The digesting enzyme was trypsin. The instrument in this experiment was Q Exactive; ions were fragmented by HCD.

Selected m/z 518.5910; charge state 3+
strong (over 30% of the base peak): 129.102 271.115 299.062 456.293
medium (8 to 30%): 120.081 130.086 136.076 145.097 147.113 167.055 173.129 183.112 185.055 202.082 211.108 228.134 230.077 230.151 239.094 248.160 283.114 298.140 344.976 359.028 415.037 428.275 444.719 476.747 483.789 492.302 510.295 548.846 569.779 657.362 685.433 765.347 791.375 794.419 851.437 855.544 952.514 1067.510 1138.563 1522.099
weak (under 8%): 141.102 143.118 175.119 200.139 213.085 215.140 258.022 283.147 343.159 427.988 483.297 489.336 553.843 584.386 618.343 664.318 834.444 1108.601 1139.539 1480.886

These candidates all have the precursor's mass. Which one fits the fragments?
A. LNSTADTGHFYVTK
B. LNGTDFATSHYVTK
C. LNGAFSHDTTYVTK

A (LNSTADTGHFYVTK). Matching the b and y ions to the spectrum gives 11 for A, 4 for B and 4 for C.

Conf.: 99%
Labelled peaks:
immonium F 120.081
y1-18 129.102
y1-17 130.086
immonium Y 136.076
y1 147.113
a2 200.139
b2-17 211.108
b2 228.134
y2-18 230.151
y2 248.160
b3-17 298.140
y8^2 476.747
y4 510.295
y10^2 569.779
y5 657.362
y6 794.419
y7 851.437
y9 1067.510
y10 1138.563